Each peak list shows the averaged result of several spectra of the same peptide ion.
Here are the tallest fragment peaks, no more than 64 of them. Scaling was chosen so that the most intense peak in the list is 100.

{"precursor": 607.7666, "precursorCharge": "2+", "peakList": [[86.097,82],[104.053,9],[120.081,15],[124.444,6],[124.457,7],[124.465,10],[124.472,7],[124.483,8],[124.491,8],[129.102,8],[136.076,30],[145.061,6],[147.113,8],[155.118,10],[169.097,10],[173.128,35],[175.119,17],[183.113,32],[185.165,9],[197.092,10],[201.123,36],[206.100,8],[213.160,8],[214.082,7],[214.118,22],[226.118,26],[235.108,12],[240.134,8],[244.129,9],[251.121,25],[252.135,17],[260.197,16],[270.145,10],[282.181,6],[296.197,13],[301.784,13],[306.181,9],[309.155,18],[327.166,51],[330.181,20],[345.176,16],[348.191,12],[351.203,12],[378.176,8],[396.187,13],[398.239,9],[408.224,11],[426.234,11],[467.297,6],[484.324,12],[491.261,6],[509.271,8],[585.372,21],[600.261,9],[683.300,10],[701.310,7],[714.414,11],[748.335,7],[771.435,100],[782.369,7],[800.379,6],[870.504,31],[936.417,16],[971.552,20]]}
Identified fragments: 175.119 y1 +R | 748.335 y6 | 936.417 y8 +ST | 251.121 a2 | 104.053 immonium M | 120.081 immonium F
Sequence: MFSTGENWSR
Est. probability: 0.90
Mods: none; Elemental formula: C52H75N15O17S; Share of listed intensity explained: 9%; Bond coverage: 3 of 9; Stretches of unproven order: M1-F2, S3-T4, G5-S9

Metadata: Sample origin: Escherichia coli. The experiment used HCD for fragmentation.